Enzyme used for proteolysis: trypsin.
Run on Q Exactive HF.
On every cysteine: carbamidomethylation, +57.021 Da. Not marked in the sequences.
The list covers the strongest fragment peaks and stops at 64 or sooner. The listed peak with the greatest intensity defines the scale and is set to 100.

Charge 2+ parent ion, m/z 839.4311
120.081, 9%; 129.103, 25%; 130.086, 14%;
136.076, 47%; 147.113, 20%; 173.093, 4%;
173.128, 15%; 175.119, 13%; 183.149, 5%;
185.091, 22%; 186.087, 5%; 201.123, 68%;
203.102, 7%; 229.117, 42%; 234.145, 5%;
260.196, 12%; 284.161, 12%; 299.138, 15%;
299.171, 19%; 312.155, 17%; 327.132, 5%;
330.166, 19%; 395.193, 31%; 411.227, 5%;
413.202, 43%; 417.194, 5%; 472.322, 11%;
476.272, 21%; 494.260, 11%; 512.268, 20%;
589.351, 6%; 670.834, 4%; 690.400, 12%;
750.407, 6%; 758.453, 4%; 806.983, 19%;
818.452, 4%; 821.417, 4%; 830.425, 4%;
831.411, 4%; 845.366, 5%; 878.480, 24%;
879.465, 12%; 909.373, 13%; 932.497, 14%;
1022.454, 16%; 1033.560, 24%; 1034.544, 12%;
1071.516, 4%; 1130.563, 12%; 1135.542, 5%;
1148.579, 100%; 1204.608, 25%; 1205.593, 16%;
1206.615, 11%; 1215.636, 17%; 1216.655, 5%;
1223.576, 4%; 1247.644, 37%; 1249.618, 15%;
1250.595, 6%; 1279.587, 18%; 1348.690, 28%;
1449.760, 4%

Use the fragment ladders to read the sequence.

At charge 2+, a precursor m/z of 839.4311 gives a neutral mass of 1676.848 Da.

Stepping through the y ions from the C-terminus, beginning from water plus a proton (19.018):
y1 147.113: +128.095 = K
y2 260.196: +113.083 = L/I
y4 476.272: +216.076 = a mass that would fit D + T, or E + S
y5 589.351: +113.079 = L/I
y6 690.400: +101.049 = T
y7 818.452: +128.052 = Q
y8 932.497: +114.045 = N
y9 1033.560: +101.063 = T
y10 1148.579: +115.019 = D
y11 1247.644: +99.065 = V
y12 1348.690: +101.046 = T
From the final y ion to the full peptide (MH+): 329.16 = a stretch of undetermined residues

b ions: N-terminus first, starting mass one proton (1.007):
b2 229.117: +228.110 = a mass that would fit D + L/I, or E + V, or M + P
b3 330.166: +101.049 = T

These singly charged ions give only part of the sequence: [228.110 Da]TTVDTNQTL[216.076 Da]LK. Mass does not tell L from I, so L stands for either.

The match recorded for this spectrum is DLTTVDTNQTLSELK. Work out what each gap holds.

- DL: calculated 228.111, observed 228.110
- SE: calculated 216.075, observed 216.076
Peptide mass: 1676.847 Da (calculated).

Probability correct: 99%
Annotation: 129.103 y1-H2O; 130.086 y1-NH3; 147.113 y1; 185.091 int TT-H2O; 201.123 a2; 203.102 int TT; 229.117 b2; 260.196 y2; 312.155 b3-H2O; 330.166 b3; 413.202 b4-H2O; 417.194 int TTVD; 476.272 y4; 512.268 b5-H2O; 589.351 y5; 690.400 y6; 818.452 y7; 830.425 precursor-H2O++; 932.497 y8; 1033.560 y9; 1130.563 y10-H2O; 1148.579 y10; 1247.644 y11; 1348.690 y12; 1449.760 y13